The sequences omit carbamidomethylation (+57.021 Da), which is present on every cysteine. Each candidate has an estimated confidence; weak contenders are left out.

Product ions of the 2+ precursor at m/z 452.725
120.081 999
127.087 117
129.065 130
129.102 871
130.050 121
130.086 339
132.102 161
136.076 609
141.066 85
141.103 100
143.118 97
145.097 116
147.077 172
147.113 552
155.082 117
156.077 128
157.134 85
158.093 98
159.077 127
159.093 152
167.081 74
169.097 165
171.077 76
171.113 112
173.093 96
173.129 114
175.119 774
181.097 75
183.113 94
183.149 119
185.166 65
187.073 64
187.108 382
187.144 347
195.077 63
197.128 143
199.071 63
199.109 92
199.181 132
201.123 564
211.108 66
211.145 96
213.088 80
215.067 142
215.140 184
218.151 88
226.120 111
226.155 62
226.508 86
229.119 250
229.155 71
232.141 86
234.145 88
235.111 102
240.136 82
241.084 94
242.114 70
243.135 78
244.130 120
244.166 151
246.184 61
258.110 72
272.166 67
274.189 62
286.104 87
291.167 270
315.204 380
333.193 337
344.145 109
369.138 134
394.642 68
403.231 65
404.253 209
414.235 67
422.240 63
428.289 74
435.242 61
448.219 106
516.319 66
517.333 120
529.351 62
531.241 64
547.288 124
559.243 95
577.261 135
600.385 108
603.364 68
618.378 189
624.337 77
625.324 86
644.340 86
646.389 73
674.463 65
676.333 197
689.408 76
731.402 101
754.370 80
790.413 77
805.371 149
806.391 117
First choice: VEVEDWK
Confidence: 0.99
Close rivals: -
Modified residues: none
Matched intensity: 25%
Backbone bonds with an ion: 6 of 6
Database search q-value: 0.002
Neutral mass: 903.435 Da
Explained peaks:
129.102: y1-H2O
130.086: y1-NH3
147.113: y1
159.093: imm W
201.123: a2
211.108: b2-H2O
229.119: b2
333.193: y2
448.219: y3
559.243: y4-H2O
577.261: y4
676.333: y5
805.371: y6

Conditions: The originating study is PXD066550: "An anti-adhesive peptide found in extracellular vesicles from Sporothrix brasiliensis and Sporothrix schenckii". organism=Sporothrix sp. Cleaved with trypsin. The spectra come from Orbitrap Exploris 480, and fragmentation was by HCD.